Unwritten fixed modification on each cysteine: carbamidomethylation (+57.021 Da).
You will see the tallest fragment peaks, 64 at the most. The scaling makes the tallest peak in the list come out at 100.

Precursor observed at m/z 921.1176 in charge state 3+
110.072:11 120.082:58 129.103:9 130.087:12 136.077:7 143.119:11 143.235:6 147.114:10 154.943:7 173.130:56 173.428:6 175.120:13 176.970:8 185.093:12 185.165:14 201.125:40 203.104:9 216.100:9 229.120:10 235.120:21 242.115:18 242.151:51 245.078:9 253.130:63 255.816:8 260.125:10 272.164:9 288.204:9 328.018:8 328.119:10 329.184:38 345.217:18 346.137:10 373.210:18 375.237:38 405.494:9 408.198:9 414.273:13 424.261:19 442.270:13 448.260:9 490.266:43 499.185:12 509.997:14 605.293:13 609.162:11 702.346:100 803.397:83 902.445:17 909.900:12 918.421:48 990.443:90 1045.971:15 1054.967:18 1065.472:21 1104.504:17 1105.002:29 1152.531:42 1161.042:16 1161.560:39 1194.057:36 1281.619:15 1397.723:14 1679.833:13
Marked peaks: 175.120 = y1 +R, 288.204 = y2 +I, 375.237 = y3 +S, 490.266 = y4 +D, 605.293 = y5 +D, 702.346 = y6 +P, 803.397 = y7 +T, 918.421 = y8 +D, 1152.531 = y10 +SF, 1194.057 = b20^2, 1679.833 = b14-NH3, 120.082 = immonium F
Best match: (carb)-Q(deam)FISRVRGRGTFCSFDTPDDSIR
Assignment confidence: likely, 65%
Other contenders: (carb)-QFISRVRGRGTFCSFDTPDDSIR selected as M+1 (long shot, 25%)
Source protein: 4-aminobutyrate aminotransferase, mitochondrial (ABAT, P80404) | Species: Homo sapiens

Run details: The sample analysed here came from Homo sapiens. Fragmentation was carried out by HCD.